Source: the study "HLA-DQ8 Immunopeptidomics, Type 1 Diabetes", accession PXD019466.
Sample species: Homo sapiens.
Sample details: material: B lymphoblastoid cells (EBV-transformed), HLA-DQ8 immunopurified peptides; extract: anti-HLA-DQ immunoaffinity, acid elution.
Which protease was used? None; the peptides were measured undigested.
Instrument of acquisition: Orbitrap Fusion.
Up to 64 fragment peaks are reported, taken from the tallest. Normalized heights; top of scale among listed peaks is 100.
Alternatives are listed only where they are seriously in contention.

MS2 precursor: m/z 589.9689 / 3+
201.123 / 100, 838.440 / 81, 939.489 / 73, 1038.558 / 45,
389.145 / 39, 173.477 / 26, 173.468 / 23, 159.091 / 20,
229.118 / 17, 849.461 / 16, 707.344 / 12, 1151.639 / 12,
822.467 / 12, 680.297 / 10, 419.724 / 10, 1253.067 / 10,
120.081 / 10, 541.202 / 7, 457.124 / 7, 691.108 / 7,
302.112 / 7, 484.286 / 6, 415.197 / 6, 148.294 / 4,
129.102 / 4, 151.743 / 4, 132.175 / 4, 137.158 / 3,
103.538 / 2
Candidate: DLSDWLVTPQESHKL
ID confidence: good, 90%
Formula: C79H122N20O26 | Explained intensity: 74% | Cleavages seen: 6 of 14 | From protein: Nuclear receptor coactivator 4 (NCOA4, Q13772) | Taxon: Homo sapiens | Order not fixed by the main ion series: D1-L2, S3-W5, P9-E11, S12-L15
Fragment matches:
159.09  W immonium
201.12  a2
229.12  b2
302.11  int DW
389.15  int SDW
415.20  int DWL
419.72  y7++
484.29  y4
707.34  int PQESHK
838.44  y7
939.49  y8
1038.56  y9
1151.64  y10